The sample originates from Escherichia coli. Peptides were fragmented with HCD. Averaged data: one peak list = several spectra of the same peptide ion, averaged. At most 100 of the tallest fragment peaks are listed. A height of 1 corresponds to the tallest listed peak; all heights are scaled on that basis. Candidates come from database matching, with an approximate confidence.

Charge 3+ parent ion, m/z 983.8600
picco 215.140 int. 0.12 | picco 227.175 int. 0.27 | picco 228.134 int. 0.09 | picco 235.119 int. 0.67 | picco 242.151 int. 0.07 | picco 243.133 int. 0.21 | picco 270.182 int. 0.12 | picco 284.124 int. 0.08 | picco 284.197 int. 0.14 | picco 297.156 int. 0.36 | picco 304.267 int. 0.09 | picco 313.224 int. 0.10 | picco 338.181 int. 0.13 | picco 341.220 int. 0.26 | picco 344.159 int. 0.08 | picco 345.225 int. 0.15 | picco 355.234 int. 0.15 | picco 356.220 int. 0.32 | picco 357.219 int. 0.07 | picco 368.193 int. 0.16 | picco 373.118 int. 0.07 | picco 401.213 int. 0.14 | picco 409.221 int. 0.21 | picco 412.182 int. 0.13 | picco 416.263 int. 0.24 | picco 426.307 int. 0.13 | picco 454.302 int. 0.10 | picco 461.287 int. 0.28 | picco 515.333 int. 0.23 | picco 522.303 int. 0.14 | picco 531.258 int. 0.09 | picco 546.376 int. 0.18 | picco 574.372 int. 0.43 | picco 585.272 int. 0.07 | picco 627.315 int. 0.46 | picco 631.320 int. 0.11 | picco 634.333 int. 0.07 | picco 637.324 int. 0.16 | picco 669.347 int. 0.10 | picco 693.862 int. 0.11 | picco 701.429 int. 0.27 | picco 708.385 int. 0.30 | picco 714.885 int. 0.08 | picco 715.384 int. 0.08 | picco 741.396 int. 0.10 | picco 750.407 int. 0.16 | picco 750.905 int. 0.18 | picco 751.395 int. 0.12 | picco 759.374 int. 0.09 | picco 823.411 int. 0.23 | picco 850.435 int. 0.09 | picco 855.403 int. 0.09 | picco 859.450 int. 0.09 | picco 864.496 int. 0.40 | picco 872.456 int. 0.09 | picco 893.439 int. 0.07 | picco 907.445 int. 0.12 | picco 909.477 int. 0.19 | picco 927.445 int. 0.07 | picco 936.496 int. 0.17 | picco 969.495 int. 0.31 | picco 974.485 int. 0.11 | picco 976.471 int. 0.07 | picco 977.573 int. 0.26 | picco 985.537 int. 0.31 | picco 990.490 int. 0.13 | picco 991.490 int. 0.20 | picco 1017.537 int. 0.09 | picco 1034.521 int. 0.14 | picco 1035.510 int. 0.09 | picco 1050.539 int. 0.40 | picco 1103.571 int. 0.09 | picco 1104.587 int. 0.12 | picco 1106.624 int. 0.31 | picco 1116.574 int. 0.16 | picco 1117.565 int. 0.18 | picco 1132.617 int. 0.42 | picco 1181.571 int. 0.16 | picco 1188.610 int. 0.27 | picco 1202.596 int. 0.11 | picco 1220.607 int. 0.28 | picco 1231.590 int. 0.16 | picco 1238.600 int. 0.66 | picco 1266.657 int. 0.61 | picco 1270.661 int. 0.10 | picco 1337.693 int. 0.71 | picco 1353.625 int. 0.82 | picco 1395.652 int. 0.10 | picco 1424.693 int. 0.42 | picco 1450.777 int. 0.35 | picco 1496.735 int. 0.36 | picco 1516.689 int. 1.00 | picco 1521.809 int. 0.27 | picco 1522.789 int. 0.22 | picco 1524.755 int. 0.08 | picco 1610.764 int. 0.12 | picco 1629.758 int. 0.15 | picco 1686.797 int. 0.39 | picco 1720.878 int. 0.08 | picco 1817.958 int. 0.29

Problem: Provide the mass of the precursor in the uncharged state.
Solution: 2948.558 Da, found by subtracting 1.00728 from the m/z and multiplying the difference by 3.

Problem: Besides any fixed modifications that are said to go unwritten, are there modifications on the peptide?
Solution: Yes, the peptide bears carbamidomethylation on C17 and carboxymethylation on K21.

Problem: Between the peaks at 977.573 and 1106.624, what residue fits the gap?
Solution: Between the peaks lies a gap of 129.051, matching glutamate (E), for which the residue mass is 129.043.

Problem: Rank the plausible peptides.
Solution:
  LLPHIPADQFPAQALAC[Carbamidomethyl]ELYK[Carboxymethyl]VAGIR	99%

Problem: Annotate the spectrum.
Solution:
y11	1337.693
y10	1266.657
b5	574.372
b10	1132.617
y7	864.496
internal-PAQ	297.156
y12	1450.777
b9	985.537
y9	1106.624
y16	1817.958
b4	461.287
b2	227.175
y13	1521.809
y21 2+	1188.610
y6	701.429
y8	977.573
internal-VAGI	341.220
y4	416.263
y5	515.333
y13 M+1	1522.789
y16 2+	909.477
a5	546.376
b14 2+ M+1	750.905
internal-PAQA	368.193
b20-NH3 2+	1116.574
b14 2+	750.407
y3	345.225
internal-PADQ	412.182
b14 2+ M+2	751.395
internal-PHIPAD	631.320
b14-H2O 2+	741.396
y11 2+	669.347
internal-VAG	228.134
b13 2+ M+1	715.384
internal-PAD	284.124
b13 2+	714.885
internal-AGI	242.151
internal-K[Carboxymethyl]VA	357.219

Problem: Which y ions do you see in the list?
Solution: y3, y4, y5, y6, y7, y8, y9, y10, y11, y12, y13, y16 and y21.

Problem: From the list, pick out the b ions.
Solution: b2, b4, b5, b9, b10, b13 and b14.

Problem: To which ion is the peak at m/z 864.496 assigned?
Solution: m/z 864.496 corresponds to y7, i.e. the last 7 residues (YKVAGIR), charge 1+.